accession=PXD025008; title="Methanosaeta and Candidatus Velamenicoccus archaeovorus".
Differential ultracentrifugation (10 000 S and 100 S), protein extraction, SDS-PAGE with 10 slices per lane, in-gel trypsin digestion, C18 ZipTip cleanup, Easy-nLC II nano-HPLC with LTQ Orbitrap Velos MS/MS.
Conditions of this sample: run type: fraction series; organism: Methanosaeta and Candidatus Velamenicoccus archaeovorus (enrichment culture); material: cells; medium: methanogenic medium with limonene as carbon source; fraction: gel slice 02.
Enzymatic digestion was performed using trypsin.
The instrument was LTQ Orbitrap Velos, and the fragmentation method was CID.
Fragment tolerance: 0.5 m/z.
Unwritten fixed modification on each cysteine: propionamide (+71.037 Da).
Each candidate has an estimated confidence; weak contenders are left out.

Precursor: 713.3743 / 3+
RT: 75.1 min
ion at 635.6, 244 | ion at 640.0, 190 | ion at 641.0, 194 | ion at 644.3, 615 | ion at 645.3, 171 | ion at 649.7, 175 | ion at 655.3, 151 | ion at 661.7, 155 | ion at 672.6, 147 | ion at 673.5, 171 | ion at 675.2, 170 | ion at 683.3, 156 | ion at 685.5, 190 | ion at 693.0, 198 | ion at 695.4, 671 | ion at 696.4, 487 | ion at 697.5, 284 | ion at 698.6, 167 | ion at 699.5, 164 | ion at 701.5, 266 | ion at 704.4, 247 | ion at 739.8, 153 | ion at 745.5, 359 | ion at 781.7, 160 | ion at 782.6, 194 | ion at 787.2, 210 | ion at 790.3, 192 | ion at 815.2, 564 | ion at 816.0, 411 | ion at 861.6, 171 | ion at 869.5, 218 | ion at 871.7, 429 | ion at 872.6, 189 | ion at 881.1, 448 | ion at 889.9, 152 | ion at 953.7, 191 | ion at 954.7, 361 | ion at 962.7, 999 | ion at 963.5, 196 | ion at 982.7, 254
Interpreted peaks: 644.3 is y6, 745.5 is y7 +T, 635.6 is y13(2+), 787.2 is y16(2+) +FGV, 881.1 is y18(2+) +MG, 962.7 is y19(2+) +Y, 869.5 is b8, 641.0 is b13(2+), 695.4 is b6-H2O, 982.7 is b9 or b20(2+), 645.3 is y6 M+1
Candidate peptides:
- DVYMGFGVLGGAIITGQVQGR: 90%
PTMs: none
Elemental formula: C95H152N26O28S
Calculated monoisotopic mass: 2137.0990 Da
Matched intensity: 40%
Backbone bonds with an ion: 7 of 20
Neutral mass: 2137.101 Da